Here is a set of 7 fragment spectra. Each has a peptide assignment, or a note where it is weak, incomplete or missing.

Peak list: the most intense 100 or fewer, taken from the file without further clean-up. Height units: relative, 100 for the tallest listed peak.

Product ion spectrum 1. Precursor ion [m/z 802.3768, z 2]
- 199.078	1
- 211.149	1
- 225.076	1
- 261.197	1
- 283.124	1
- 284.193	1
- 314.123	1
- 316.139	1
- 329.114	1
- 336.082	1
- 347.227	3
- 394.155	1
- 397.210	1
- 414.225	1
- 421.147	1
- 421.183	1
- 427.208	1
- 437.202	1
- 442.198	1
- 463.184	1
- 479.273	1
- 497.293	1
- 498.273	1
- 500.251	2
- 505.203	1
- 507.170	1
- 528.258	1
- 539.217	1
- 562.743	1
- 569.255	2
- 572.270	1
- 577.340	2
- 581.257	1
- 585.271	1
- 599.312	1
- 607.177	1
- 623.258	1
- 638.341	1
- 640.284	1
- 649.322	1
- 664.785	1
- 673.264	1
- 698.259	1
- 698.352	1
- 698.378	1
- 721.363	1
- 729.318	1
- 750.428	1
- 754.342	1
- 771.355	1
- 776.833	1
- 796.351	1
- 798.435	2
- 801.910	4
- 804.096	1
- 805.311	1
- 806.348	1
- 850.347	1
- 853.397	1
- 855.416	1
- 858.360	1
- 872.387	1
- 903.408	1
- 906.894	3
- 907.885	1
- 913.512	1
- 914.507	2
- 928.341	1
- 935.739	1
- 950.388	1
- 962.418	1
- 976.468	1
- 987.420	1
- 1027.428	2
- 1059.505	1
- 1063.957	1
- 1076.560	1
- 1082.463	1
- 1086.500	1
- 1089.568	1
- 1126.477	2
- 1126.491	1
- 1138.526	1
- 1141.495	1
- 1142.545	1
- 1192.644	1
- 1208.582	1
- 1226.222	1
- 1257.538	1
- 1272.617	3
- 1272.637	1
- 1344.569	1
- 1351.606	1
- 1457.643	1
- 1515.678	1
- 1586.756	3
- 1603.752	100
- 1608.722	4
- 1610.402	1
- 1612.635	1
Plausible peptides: unidentified

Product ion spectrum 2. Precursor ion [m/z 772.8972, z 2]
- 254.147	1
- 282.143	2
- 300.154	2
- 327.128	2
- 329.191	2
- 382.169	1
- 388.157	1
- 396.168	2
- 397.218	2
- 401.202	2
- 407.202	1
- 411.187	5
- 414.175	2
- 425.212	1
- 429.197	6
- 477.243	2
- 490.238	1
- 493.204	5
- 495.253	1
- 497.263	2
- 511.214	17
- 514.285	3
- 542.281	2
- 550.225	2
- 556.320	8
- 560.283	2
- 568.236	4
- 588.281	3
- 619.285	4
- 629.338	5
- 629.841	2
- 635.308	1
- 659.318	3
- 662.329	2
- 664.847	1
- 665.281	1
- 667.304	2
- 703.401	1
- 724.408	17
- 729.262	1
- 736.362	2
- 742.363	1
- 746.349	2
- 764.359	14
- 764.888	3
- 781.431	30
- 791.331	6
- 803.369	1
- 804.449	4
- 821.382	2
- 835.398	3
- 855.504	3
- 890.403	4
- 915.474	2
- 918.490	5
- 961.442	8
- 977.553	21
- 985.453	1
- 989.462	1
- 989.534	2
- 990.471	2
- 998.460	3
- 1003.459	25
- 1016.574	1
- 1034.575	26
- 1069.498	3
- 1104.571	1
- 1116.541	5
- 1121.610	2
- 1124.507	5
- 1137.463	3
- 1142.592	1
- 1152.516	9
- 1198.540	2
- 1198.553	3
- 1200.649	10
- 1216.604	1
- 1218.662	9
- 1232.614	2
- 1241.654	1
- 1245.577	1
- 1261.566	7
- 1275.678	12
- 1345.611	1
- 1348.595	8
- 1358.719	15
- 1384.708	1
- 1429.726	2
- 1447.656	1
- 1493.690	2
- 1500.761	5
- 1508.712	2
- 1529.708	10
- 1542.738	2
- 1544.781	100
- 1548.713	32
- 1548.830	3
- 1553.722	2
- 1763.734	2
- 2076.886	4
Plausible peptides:
* GET(-h2o)GPSGPVGPAGAVGPR, 85%
* something else, 15%
Theoretical neutral mass: 1543.7743 Da | Precursor mass error: +3.6 ppm | Protein: Collagen alpha-2(I) chain (COL1A2, P08123) | Order not fixed by the main ion series: G1-E2, P11-A12, G13-V15, G16-R18
Peak labels: b4 at 327.128, y3 at 329.191, b6-H2O at 493.204, internal PSGPVG at 495.253, b6 at 511.214, b7-H2O at 550.225, y6 at 556.320, b7 at 568.236, y15-H2O^2+ at 629.338, y15-H2O^2+ 13C at 629.841, b8 at 665.281, y8 at 724.408, a9 at 736.362, b9-H2O at 746.349, b9 at 764.359, y9 at 781.431, b10-H2O at 803.369, b10 at 821.382, y11 at 977.553, b12 at 989.462, y12 at 1034.575, y13-NH3 at 1104.571, y13 at 1121.610, y14-H2O at 1200.649, b15 at 1216.604, y14 at 1218.662, y15 at 1275.678, y16 at 1358.719, parent at 1544.781

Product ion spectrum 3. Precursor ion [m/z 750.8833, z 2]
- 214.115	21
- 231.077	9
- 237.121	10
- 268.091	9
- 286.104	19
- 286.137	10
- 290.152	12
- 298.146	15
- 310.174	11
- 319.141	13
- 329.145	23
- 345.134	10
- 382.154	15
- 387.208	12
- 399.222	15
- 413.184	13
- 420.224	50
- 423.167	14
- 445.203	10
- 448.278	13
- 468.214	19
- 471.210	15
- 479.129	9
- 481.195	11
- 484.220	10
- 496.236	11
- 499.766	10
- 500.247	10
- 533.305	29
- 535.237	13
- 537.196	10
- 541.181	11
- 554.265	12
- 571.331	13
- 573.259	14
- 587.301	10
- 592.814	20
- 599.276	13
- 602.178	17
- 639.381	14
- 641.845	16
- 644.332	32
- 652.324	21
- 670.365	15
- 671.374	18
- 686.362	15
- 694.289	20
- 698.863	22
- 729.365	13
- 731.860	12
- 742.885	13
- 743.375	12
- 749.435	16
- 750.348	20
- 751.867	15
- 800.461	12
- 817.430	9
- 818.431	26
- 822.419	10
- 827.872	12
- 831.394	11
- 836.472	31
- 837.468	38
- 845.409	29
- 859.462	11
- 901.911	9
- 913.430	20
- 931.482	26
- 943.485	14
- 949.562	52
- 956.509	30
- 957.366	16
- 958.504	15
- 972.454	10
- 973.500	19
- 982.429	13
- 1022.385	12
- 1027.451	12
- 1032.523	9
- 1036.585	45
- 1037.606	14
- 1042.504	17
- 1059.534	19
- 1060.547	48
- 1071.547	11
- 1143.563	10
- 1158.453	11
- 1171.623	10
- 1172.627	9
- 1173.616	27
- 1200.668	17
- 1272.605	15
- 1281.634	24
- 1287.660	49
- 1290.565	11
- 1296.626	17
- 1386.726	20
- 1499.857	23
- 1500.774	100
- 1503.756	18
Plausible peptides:
* NVN(deam)IQNFHISWK, 98%
Theoretical neutral mass: 1499.7521 Da | Precursor mass error: -0.0 ppm | Protein: Alpha-actinin-1 (ACTN1, P12814) | Order not fixed by the main ion series: S10-K12
Peak labels: b2 at 214.115, b3 at 329.145, y3 at 420.224, y4 at 533.305, y10^2+ at 644.332, y5 at 670.365, y6 at 817.430, b7 at 831.394, y7 at 931.482, y8-NH3 at 1042.504, y8 at 1059.534, y10 at 1287.660, y11 at 1386.726

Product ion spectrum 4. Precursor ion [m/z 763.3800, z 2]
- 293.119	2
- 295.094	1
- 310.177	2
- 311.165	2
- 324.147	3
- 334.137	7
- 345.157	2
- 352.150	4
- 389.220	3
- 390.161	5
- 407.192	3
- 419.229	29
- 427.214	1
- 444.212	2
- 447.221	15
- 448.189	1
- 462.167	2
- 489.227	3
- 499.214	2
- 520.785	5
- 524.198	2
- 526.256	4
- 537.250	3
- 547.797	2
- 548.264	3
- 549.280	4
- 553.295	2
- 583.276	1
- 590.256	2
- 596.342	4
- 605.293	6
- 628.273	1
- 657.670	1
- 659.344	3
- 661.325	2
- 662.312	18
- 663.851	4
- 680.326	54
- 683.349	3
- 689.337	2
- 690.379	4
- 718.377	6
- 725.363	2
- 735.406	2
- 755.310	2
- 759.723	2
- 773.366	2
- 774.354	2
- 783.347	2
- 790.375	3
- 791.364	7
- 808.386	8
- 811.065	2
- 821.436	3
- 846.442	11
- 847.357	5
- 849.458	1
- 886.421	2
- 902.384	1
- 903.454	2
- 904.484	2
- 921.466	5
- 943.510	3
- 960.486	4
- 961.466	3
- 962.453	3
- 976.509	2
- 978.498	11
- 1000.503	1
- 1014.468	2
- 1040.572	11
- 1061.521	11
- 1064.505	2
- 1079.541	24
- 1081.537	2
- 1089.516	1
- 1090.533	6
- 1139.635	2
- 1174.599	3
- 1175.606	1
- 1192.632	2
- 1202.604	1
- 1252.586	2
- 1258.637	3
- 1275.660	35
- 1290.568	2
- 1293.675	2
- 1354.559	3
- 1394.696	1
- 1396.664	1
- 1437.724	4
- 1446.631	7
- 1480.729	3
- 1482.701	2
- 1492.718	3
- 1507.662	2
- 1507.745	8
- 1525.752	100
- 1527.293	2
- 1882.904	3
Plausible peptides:
* SYT(-h2o)ITGLQPGTDYK, 70%
* S(-h2o)YTITGLQPGTDYK, 10%
* something else, 20%
Peak labels (best match): y2 at 310.177, b3 at 334.137, y3-H2O at 407.192, a4 at 419.229, b4 at 447.221, y4 at 526.256, b5 at 548.264, y5 at 583.276, b6 at 605.293, y6-H2O at 662.312, y6 at 680.326, a7 at 690.379, b7 at 718.377, y7-H2O at 790.375, y7-NH3 at 791.364, y7 at 808.386, b8 at 846.442, y8-H2O at 903.454, y8 at 921.466, y9-H2O at 960.486, y9-NH3 at 961.466, y9 at 978.498, b10 at 1000.503, y10-H2O at 1061.521, y10 at 1079.541, y11-H2O at 1174.599, y11-H2O 13C at 1175.606, y11 at 1192.632, y12-NH3 at 1258.637, y12 at 1275.660, parent at 1525.752

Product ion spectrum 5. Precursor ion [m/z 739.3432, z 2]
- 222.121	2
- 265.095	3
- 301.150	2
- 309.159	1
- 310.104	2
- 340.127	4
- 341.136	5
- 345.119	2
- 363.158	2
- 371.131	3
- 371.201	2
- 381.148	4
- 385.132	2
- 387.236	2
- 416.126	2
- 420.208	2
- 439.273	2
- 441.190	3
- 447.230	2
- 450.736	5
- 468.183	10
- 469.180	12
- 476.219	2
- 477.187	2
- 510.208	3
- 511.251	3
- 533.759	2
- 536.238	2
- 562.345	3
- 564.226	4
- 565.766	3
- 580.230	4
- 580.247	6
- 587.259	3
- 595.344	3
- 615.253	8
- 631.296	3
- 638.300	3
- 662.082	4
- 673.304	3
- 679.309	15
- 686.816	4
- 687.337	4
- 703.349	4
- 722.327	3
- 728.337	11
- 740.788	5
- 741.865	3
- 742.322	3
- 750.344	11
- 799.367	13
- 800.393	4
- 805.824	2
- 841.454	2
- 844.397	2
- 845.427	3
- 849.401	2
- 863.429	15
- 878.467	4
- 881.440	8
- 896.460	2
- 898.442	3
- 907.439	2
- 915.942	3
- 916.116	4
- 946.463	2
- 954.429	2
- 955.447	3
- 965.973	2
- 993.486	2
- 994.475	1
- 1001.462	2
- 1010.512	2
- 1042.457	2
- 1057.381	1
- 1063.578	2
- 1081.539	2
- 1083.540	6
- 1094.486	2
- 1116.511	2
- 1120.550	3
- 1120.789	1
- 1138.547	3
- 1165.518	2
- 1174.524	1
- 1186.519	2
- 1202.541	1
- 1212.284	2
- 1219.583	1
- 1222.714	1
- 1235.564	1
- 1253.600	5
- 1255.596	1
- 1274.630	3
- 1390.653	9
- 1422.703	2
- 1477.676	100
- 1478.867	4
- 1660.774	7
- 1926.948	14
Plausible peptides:
* SHDGAFLAVC(cam)DASK, 99%
Theoretical neutral mass: 1476.6667 Da | Precursor mass error: +3.5 ppm | Protein: WD repeat-containing protein 1 (WDR1, O75083) | Order not fixed by the main ion series: A12-K14
Peak labels: b3 at 340.127, y4 at 420.208, b5 at 468.183, y5 at 580.247, b11^2+ at 587.259, b6 at 615.253, y6 at 679.309, y13-H2O^2+ at 686.816, b7 at 728.337, y7 at 750.344, b8 at 799.367, y8-H2O at 845.427, y8 at 863.429, b9 at 898.442, y9-NH3 at 993.486, y9 at 1010.512, y10 at 1081.539, y11-H2O at 1120.550, y11 at 1138.547, y12-H2O at 1235.564, y12 at 1253.600, y13 at 1390.653, parent at 1477.676

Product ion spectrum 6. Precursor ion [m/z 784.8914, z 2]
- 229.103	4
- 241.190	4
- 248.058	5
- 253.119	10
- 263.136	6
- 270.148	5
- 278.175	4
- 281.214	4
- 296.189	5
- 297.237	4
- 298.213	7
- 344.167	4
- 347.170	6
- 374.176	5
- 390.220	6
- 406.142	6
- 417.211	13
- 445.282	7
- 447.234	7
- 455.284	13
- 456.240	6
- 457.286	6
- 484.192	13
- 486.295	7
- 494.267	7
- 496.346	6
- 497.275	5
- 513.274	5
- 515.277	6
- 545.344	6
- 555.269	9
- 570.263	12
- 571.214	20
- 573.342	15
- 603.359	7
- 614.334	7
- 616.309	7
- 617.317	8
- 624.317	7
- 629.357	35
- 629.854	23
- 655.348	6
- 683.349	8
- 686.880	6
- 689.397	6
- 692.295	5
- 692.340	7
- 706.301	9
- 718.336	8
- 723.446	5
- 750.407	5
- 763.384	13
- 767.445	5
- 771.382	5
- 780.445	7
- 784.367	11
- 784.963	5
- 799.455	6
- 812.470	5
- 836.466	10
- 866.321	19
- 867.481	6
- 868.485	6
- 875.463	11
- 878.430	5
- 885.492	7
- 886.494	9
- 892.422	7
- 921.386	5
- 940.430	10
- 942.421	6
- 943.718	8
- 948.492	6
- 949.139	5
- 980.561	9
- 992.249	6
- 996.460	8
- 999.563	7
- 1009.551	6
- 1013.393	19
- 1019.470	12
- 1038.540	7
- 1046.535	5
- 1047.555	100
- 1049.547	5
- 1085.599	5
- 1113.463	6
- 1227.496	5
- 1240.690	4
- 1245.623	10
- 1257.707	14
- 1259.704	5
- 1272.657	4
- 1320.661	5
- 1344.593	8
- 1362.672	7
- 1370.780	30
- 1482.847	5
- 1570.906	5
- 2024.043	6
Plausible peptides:
* IALFGAGPASISC(cam)ASF, 90%
Theoretical neutral mass: 1567.7705 Da | Precursor mass error: -1.4 ppm | Protein: Dihydropyrimidine dehydrogenase [NADP(+)] (DPYD, Q12882) | Order not fixed by the main ion series: I1-L3, G5-A6, G7-S10, S15-F16
Peak labels: y2 at 253.119, b3 at 298.213, b4 at 445.282, y4 at 484.192, a6 at 545.344, y5 at 571.214, b6 at 573.342, b9-H2O at 780.445, b10-H2O at 867.481, b10-H2O 13C at 868.485, b10 at 885.492, b11-H2O at 980.561, y10 at 996.460, b12 at 1085.599, b13 at 1245.623

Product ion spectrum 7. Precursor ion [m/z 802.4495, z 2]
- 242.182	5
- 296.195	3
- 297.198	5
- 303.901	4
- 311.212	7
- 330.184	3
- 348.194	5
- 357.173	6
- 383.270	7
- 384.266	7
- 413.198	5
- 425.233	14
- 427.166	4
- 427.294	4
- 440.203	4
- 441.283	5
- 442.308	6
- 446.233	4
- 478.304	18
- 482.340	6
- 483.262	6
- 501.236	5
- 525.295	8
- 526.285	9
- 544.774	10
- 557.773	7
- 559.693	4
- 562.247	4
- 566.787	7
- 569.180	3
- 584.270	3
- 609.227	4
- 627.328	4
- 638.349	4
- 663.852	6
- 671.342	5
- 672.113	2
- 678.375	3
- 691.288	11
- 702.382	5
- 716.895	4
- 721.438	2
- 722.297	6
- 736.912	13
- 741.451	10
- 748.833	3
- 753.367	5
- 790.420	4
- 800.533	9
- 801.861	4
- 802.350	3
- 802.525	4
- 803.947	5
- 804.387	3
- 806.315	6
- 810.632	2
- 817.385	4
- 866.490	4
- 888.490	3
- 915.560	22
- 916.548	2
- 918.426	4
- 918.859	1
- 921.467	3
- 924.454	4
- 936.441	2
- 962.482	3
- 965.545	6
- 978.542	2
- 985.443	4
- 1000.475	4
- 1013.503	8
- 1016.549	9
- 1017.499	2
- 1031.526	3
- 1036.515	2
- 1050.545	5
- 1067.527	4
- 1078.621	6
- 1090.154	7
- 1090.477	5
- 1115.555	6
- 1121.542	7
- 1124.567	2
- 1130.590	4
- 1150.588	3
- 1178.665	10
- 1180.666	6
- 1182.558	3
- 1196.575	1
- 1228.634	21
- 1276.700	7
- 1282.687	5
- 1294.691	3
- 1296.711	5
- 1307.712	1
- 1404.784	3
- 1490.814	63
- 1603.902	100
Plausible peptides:
* IPVDTYN(deam)NILTVLK, 98%
Theoretical neutral mass: 1602.8869 Da | Precursor mass error: -1.5 ppm | Protein: Vacuolar protein sorting-associated protein 35 (VPS35, Q96QK1) | Order not fixed by the main ion series: P2-V3, L10-K14
Peak labels: b4 at 425.233, internal ILTV at 427.294, y4-H2O at 442.308, b5 at 526.285, b6-H2O at 671.342, y13-H2O^2+ at 736.912, y7 at 800.533, b7 at 804.387, y8 at 915.560, b8 at 918.426, b9-H2O at 1013.503, b9 at 1031.526, y9 at 1078.621, b11-NH3 at 1228.634, y11-H2O at 1276.700, y11 at 1294.691, y13 at 1490.814, parent at 1603.902

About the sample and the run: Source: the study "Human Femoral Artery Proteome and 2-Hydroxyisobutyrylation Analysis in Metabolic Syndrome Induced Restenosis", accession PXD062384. Material from Homo sapiens was analysed. The study examines how metabolic syndrome relates to restenosis after stenting in peripheral arterial disease, profiling the proteome and lysine 2-hydroxyisobutyrylation (Khib) in human femoral artery tissue. Whole-proteome and Khib-modified peptide analyses were performed on restenotic vessels from patients with and without metabolic syndrome. The sample was digested using trypsin. Data acquired on timsTOF Pro. Fragment peaks have been charge-reduced to 1+ wherever their charge could be determined.